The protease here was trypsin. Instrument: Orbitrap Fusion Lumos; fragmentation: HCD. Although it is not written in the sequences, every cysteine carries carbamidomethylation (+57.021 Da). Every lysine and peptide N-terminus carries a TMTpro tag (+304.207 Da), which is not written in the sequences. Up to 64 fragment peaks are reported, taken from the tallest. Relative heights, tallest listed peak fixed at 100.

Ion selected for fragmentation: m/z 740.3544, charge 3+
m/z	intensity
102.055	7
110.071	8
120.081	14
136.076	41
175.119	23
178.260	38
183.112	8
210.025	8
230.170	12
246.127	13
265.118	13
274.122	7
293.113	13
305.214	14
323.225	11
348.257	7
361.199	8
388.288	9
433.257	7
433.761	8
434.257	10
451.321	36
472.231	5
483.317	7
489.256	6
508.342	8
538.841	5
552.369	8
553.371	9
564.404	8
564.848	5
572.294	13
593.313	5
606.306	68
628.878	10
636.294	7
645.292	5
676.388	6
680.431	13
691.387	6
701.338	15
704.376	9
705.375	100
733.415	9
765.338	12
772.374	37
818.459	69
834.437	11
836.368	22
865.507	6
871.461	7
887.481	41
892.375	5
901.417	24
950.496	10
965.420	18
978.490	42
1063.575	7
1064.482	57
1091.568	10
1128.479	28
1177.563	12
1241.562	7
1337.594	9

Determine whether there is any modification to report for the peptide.
Yes, it bears oxidation on M12.

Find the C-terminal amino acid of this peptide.
R (arginine).

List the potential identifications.
EGDVLCIYEAEM[Oxidation]QWR
Estimated confidence: very strong

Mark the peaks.
705.375 [b4]; 818.459 [b5]; 606.306 [b3]; 1064.482 [y8-CH4SO]; 978.490 [b6]; 136.076 [imm(Y)]; 772.374 [y6-CH4SO]; 1128.479 [y8]; 901.417 [y7-CH4SO]; 175.119 [y1]; 836.368 [y6]; 965.420 [y7]; 701.338 [y5-CH4SO]; 305.214 [intact tag]; 246.127 [int(LC-CO)]; 572.294 [y4-CH4SO]; 293.113 [int(YE)]; 265.118 [int(YE-CO)]; 765.338 [y5]; 1177.563 [y9-CH4SO]; 1091.568 [b7]; 950.496 [a6]; 434.257 [b1]; 1337.594 [y10-CH4SO]; 361.199 [y2]; 102.055 [imm(E)]; 1241.562 [y9]; 274.122 [int(LC)]; 1063.575 [a7]; 636.294 [y4]; 489.256 [y3]; 472.231 [y3-NH3]

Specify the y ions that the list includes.
y1, y2, y3, y4, y5, y6, y7, y8 and y9.

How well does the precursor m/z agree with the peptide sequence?
Calculated m/z: 740.3526; error: +2.4 ppm.